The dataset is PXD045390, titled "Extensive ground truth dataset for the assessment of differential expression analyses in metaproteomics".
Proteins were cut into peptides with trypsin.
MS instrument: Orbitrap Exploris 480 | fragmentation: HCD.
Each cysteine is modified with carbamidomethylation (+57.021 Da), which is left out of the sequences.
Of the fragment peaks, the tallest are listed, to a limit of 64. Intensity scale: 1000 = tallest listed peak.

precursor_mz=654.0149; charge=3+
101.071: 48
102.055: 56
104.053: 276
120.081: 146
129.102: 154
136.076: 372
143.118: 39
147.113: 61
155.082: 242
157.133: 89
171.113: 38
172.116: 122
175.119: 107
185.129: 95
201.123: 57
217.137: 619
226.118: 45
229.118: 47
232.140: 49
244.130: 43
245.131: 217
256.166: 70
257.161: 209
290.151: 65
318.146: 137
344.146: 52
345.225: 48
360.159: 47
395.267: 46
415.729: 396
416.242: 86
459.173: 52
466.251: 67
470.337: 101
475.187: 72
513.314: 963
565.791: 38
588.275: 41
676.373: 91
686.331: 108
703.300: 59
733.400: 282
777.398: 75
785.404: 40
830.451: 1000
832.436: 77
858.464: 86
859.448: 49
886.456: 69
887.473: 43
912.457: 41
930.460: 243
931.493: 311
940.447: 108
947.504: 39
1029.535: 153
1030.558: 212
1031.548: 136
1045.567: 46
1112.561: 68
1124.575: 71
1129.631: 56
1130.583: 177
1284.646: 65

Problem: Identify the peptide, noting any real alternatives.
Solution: MLDDLDKVVTPGYPAIGR
Certainty: 0.99

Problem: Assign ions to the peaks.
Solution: Imm-M 104.05 | Imm-Y 136.08 | int(IG-CO) 143.12 | int(PG) 155.08 | int(AI-CO) 157.13 | int(IG) 171.11 | y1 175.12 | int(AI) 185.13 | int(VT) 201.12 | a2 217.14 | int(LD) 229.12 | y2 232.14 | int(DK) 244.13 | b2 245.13 | y5++ 257.16 | int(PGY) 318.15 | int(LDD) 344.15 | y3 345.23 | b3 360.16 | y8++ 415.73 | int(DDLD) 459.17 | y9++ 466.25 | b4 475.19 | y5 513.31 | b10++ 565.79 | b5 588.28 | y6 676.37 | b6 703.30 | y7 733.40 | y8 830.45 | y16++ 858.46 | b8-H2O 912.46 | b8 930.46 | y9 931.49 | b9 1029.54 | y10 1030.56 | b10-H2O 1112.56 | y11 1129.63 | b10 1130.58 | b12 1284.65

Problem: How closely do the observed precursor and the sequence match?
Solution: Compared with the calculated m/z (654.0118), the error amounts to +4.8 ppm.

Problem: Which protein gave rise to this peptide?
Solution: Mannonate dehydratase (uxuA, Q1M8L6, Rhizobium johnstonii), residues 359 to 376 (other genes whose proteins hold it: 1).